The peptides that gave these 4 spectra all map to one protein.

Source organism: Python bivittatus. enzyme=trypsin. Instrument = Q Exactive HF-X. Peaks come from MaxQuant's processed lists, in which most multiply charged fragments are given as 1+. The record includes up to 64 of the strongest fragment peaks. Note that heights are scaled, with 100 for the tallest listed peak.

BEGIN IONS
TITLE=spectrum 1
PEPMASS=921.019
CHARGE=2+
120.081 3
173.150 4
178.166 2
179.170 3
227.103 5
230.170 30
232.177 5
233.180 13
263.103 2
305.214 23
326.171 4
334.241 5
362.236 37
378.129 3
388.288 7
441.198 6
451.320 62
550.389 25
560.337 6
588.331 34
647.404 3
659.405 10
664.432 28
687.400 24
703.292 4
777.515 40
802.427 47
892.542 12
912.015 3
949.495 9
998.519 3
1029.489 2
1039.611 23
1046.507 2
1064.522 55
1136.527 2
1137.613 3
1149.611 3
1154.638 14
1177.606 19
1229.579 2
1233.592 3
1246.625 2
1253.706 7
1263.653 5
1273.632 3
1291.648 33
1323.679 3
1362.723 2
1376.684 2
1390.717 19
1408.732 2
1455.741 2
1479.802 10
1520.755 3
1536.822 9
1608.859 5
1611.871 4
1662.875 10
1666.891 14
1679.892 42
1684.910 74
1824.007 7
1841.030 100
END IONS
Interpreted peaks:
451.320 y1
550.389 y2
664.432 y3
777.515 y4
892.542 y5
1039.611 y6
1154.638 y7
1253.706 y8
1479.802 y10
362.236 b1
588.331 b3
687.400 b4
802.427 b5
949.495 b6
1064.522 b7
1177.606 b8
1291.648 b9
1390.717 b10
647.404 y3-17
1137.613 y7-17
1046.507 b7-18
1273.632 b9-18
334.241 a1
560.337 a3
659.405 a4
1149.611 a8
1263.653 a9
1362.723 a10
912.015 parent-18^2
1841.030 parent
227.103 internal-PE
263.103 internal-DF
326.171 internal-PEV
378.129 internal-DFD
441.198 internal-PEVD
703.292 internal-PEVDFD
120.081 immonium F
305.214 cleaved tag
ID: [+304.2071]-GPEVDFDLNVK[+304.2071]
Probability correct: 99%

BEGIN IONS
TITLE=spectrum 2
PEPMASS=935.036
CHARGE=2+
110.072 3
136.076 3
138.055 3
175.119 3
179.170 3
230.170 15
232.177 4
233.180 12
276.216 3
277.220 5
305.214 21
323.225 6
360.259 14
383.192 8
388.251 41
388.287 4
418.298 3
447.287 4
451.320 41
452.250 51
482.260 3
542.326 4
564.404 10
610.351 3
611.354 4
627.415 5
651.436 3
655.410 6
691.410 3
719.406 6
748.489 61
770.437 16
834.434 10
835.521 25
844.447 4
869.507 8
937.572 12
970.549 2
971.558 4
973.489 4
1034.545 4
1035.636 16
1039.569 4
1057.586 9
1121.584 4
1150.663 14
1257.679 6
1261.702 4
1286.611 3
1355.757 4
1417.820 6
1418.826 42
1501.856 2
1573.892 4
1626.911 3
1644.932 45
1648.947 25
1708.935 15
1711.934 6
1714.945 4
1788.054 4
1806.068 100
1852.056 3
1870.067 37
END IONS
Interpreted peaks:
451.320 y1
564.404 y2
651.436 y3
748.489 y4
835.521 y5
1035.636 y7
1150.663 y8
1417.820 y11
452.250 b1
719.406 b4
834.434 b5
1034.545 b7
1121.584 b8
542.326 b3-64
655.410 b4-64
770.437 b5-64
869.507 b6-64
970.549 b7-64
1057.586 b8-64
691.410 a4
383.192 internal-PGID
482.260 internal-PGIDV
305.214 cleaved tag
ID: [+304.2071]-M[+15.9949]PGIDVTSPSLK[+304.2071]
Probability correct: 99%

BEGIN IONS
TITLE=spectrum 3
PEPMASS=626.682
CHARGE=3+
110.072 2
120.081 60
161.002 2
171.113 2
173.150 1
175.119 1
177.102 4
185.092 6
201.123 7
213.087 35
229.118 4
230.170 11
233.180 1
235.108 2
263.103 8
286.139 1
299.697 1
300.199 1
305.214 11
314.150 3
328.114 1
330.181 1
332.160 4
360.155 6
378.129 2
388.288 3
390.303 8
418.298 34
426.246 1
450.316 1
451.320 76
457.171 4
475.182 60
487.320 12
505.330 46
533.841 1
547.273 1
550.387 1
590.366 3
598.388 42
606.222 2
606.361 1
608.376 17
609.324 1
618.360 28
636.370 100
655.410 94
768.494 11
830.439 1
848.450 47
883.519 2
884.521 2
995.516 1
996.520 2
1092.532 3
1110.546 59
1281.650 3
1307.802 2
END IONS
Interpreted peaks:
451.320 y1
598.388 y2
299.697 y2^2
655.410 y3
768.494 y4
883.519 y5
418.298 b1
505.330 b2
636.370 b3
848.450 b5
995.516 b6
1110.546 b7
487.320 b2-18
618.360 b3-18
830.439 b5-18
1092.532 b7-18
390.303 a1
608.376 a3
171.113 internal-LG
185.092 internal-PD-28
201.123 internal-DL-28
213.087 internal-PD
229.118 internal-DL
235.108 internal-DF-28
263.103 internal-DF
286.139 internal-DLG
360.155 internal-PDF
378.129 internal-DFD
475.182 internal-PDFD
120.081 immonium F
305.214 cleaved tag
ID: [+304.2071]-ISMPDFDLGFK[+304.2071]
Probability correct: 99%

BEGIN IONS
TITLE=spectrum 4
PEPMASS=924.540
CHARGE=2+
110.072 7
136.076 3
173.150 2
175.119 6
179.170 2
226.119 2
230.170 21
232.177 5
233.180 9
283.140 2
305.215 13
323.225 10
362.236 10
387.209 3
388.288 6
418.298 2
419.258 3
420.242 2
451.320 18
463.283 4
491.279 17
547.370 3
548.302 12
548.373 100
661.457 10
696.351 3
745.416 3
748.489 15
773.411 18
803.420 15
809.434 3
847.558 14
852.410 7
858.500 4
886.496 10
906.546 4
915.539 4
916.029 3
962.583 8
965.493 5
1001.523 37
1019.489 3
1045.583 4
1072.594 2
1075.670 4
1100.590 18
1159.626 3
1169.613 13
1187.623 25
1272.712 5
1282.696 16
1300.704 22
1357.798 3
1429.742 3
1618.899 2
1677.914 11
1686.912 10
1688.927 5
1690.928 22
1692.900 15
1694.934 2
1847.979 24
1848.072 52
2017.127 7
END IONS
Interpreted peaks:
451.320 y1
548.373 y2
661.457 y3
748.489 y4
847.558 y5
962.583 y6
1075.670 y7
1357.798 y10
362.236 b1
491.279 b2
548.302 b3
773.411 b5
886.496 b6
1001.523 b7
1100.590 b8
1187.623 b9
1300.704 b10
1169.613 b9-18
1282.696 b10-18
463.283 a2
745.416 a5
858.500 a6
1072.594 a8
1159.626 a9
1272.712 a10
915.539 parent-18^2
916.029 parent-17^2
1848.072 parent
226.119 internal-PQ
283.140 internal-GPQ
305.215 cleaved tag
ID: [+304.2071]-GEGPQLDVSLPK[+304.2071]
Probability correct: 99%

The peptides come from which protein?
LOW QUALITY PROTEIN: neuroblast differentiation-associated protein AHNAK-like (LOC103063636, A0A9F5N5L0).